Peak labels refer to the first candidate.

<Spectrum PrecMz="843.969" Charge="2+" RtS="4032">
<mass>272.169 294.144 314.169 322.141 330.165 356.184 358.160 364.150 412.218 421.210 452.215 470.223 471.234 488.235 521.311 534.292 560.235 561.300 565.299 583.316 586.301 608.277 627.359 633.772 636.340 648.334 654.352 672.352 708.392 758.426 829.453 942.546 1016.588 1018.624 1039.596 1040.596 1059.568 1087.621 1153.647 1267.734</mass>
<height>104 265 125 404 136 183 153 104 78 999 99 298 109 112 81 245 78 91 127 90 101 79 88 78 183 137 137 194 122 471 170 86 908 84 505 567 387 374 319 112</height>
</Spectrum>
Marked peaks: 272.169 (y2); 758.426 (y6); 829.453 (y7); 942.546 (y8); 1039.596 (y9); 1153.647 (y10); 322.141 (b2); 421.210 (b3); 534.292 (b4); 648.334 (b5); 294.144 (a2); 1040.596 (y9 M+1)
Match: [+57.0215]-TYVLNPLAPEFIPR
Confidence: moderate
Not ruled out: none
Precursor neutral mass: 1685.923 Da

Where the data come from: Organism of origin: Homo sapiens. The study asks which C-terminal tail residues of glucagon-family class B1 GPCRs (GCGR, GIPR, GLP-1R) become phosphorylated after agonist stimulation. In this bottom-up dataset, HEK293-derived cells transiently expressing FLAG-tagged GCGR or GIPR were stimulated for 10 min with 1 µM native peptide agonist or DMSO vehicle. In a further GCGR experiment, cells were treated with a biotinylated agonist or antagonist and the receptor was enriched on streptavidin. Receptors were immunoprecipitated or enriched and digested with trypsin for phosphopeptide quantification. Conditions of this sample: strain: FreeStyle 293-F; material: cells; treatment: biotinylated GCGR antagonist; dose: 1 µM; time: 10 min. Digestion was done with trypsin.